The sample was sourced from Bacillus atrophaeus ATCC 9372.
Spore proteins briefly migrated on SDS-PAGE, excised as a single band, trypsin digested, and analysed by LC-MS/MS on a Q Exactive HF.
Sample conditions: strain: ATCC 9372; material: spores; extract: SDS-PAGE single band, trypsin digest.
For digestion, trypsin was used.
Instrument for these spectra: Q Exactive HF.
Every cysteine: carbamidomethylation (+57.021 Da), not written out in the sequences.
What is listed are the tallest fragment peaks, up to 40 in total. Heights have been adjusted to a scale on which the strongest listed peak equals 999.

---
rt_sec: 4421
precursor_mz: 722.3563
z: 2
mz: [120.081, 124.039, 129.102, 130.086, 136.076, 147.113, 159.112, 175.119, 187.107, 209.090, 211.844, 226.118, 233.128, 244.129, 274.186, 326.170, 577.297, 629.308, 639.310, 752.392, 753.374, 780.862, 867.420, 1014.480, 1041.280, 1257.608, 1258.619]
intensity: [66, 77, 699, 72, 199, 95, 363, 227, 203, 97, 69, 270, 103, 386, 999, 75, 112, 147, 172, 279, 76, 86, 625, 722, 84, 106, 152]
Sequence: SVDKFDLSYDVR
Est. probability: 99%
Also possible: none found
Modified residues: none | Elemental formula: C64H98N16O22 | Share of listed intensity explained: 73% | Protein match: RNA polymerase sigma factor (BATR1942_10005, A0ABN3ZBG1) | Location: 73-84 | Precursor neutral mass: 1442.698 Da
Assignments: y1 +R = 175.119, y2 +V = 274.186, y5 +SYD = 639.310, y6 +L = 752.392, y7 +D = 867.420, y8 +F = 1014.480, y10 +DK = 1257.608, y10²⁺ = 629.308, b2 +SV = 187.107, b5 +DKF = 577.297, a2 = 159.112, int. DK = 244.129, immonium F = 120.081, immonium Y = 136.076, y10 13C = 1258.619